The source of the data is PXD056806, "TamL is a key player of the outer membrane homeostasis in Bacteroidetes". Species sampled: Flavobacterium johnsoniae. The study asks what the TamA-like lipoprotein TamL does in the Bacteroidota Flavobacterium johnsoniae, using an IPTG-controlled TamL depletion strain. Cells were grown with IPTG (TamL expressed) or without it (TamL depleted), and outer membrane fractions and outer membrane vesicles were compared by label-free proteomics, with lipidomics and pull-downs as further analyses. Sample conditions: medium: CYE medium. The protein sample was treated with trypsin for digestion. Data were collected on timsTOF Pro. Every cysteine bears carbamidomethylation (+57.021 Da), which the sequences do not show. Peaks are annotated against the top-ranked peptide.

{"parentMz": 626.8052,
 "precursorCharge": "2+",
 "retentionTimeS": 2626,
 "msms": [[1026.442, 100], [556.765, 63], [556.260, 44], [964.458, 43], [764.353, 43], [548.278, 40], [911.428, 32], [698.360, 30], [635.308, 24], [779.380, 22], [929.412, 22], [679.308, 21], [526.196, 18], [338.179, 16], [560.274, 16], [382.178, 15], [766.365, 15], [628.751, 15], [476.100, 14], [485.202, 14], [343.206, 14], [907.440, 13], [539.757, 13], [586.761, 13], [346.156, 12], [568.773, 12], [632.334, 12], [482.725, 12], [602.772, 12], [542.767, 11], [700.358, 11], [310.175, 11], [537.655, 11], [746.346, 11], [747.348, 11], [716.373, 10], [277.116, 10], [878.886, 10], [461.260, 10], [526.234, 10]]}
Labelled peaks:
- y5, 548.278
- y6, 635.308
- y7, 764.353
- y8, 911.428
- y9, 1026.442
- y7-H2O, 746.346
Sequence: ILDFESSTGQR
Match probability: 90%
Other possibilities: none close
Modifications: none; Elemental formula: C53H85N15O20; Monoisotopic mass: 1251.6095 Da; Share of listed intensity explained: 30%; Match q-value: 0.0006; From protein: Exodeoxyribonuclease 7 large subunit (Fjoh_3775, A5FDD2); Taxon: Flavobacterium johnsoniae; Measured neutral mass: 1251.596 Da; Order not shown by the fragments: S7-R11